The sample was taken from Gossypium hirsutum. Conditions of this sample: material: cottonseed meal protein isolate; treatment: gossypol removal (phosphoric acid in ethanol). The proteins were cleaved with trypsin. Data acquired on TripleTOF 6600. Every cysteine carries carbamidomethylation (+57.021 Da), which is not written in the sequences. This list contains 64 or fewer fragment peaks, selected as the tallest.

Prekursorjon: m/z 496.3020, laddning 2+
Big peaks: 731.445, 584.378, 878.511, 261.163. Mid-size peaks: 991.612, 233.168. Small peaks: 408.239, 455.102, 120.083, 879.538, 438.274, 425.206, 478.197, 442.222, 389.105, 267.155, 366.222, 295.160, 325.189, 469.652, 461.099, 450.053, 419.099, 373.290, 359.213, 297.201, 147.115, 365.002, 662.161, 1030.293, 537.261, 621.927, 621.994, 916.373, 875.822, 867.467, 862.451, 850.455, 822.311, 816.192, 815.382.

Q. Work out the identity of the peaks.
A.
- immonium F, 120.083
- y1, 147.115
- a2, 233.168
- b2, 261.163
- internal PNI, 325.189
- y6^2+, 366.222
- internal PNIL, 438.274
- y5, 584.378
- y6, 731.445
- y7, 878.511

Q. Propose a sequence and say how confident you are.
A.
1) IFFPNILK 85%
2) anything else 15%